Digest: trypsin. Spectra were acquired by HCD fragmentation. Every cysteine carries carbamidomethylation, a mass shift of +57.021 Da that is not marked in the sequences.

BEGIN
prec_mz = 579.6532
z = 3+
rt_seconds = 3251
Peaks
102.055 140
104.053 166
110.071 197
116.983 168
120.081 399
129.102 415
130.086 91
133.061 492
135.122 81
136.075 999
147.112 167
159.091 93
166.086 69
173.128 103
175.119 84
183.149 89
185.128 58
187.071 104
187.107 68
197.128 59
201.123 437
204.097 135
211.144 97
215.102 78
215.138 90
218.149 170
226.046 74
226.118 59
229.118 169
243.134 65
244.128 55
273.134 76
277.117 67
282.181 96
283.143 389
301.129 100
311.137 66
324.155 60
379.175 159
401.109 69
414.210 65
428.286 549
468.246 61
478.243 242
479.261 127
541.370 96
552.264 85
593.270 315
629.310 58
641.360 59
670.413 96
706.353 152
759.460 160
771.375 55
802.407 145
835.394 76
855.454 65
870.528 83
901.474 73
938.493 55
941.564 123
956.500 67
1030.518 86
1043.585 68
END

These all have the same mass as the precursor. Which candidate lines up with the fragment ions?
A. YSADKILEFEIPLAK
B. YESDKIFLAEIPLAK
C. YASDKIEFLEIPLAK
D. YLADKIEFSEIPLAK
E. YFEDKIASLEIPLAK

E, sequence YFEDKIASLEIPLAK. The counts of b and y ions that match are 5 for A, 5 for B, 5 for C, 5 for D and 8 for E.

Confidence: 0.99
Peak assignments: 147.112 = y1, 218.149 = y2, 428.286 = y4, 541.370 = y5, 670.413 = y6, 870.528 = y8, 941.564 = y9, 311.137 = b2, 129.102 = y1-H2O, 130.086 = y1-NH3, 201.123 = y2-NH3, 283.143 = a2, 282.181 = internal PLA, 102.055 = imm E, 120.081 = imm F, 136.075 = imm Y